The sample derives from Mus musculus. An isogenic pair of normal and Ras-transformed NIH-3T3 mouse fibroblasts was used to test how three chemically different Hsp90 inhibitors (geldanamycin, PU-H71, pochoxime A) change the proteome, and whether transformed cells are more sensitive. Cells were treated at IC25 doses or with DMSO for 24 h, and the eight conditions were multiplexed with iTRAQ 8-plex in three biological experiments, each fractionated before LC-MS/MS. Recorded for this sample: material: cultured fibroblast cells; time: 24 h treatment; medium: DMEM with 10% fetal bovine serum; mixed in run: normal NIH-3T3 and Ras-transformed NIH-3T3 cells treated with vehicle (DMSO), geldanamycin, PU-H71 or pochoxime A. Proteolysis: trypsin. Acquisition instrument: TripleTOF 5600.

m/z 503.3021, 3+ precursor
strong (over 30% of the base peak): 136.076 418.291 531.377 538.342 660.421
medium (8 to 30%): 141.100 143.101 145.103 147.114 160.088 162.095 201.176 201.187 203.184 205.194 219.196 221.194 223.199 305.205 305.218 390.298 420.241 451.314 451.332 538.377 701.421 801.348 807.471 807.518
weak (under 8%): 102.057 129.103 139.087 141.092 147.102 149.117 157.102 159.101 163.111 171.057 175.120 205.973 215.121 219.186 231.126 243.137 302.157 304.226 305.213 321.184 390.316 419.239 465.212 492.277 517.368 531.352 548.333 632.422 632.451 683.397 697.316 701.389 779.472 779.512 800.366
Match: [+304.2054]-ILEFYSK[+304.2054] (99%)
Modifications: an iTRAQ 8-plex tag on the N-terminus and an iTRAQ 8-plex tag on K7
Monoisotopic mass: 1506.8907 Da
Explained intensity: 48%
Bonds covered: 6 of 6
Observed mass: 1506.884 Da
Labelled peaks:
- y1, 451.314
- y2, 538.342
- y3, 701.421
- b1, 418.291
- b2, 531.377
- b3, 660.421
- b4, 807.471
- y3-H2O, 683.397
- a1, 390.298
- a3, 632.422
- immonium Y, 136.076